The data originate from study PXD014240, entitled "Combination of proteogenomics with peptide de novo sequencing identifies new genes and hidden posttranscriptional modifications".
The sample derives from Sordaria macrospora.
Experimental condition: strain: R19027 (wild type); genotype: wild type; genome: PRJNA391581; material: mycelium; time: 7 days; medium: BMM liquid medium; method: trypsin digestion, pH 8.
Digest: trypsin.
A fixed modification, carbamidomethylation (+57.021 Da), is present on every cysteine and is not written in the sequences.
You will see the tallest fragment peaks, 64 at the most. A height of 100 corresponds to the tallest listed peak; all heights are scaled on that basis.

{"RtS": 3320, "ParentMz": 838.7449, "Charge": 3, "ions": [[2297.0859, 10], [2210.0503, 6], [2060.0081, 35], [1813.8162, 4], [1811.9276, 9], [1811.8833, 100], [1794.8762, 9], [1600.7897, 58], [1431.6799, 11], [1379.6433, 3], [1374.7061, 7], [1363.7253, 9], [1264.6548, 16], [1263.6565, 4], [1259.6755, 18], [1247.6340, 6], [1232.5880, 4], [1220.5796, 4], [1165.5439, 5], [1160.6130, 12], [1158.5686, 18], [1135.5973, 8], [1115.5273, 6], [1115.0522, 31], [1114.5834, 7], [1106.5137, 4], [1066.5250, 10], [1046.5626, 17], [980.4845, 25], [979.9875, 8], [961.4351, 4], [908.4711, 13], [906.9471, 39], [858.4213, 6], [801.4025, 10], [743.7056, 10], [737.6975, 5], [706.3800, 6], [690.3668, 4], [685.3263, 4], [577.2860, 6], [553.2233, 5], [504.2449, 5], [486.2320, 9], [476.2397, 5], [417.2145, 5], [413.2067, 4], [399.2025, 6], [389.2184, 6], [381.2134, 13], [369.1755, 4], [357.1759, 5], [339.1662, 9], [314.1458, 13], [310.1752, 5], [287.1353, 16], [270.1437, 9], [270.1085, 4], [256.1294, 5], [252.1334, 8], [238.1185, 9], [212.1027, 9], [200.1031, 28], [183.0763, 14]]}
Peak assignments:
| m/z | ion |
|---|---|
| 310.1752 | y_2 +YK |
| 381.2134 | y_3 +A |
| 706.3800 | y_6 +PLD |
| 1046.5626 | y_9 +PSR |
| 1160.6130 | y_10 +N |
| 1259.6755 | y_11 +V |
| 1374.7061 | y_12 +D |
| 1600.7897 | y_14 +PE |
| 1811.8833 | y_16 +PN |
| 979.9875 | y_17^2 +F |
| 2060.0081 | y_18 +T |
| 200.1031 | b_2 +AQ |
| 287.1353 | b_3 +S |
| 1794.8762 | y_16-17 |
| 2297.0859 | y_21-18 |
| 183.0763 | b_2-17 |
| 270.1085 | b_3-17 |
| 685.3263 | b_7-18 |
| 212.1027 | int(PN) |
| 238.1185 | int(SPA-18) |
| 252.1334 | int(PAT-18) |
| 256.1294 | int(SPA) |
| 270.1437 | int(PAT) |
| 357.1759 | int(SPAT) |
| 417.2145 | int(PATF) |
| 553.2233 | int(PNPED) |
Top candidate: AQSPATFPNPEDVNPSRPLDAYK [99%]
PTMs: none | Chemical formula: C111H168N30O37 | Precursor mass error: -2.3 ppm | Matched intensity: 55% | Cleavages seen: 13 of 22 | Species: Sordaria macrospora | Neutral mass: 2513.213 Da | Order not fixed by the main ion series: A1-Q2, P4-A5, P8-N9, P10-E11, P15-R17, P18-D20, Y22-K23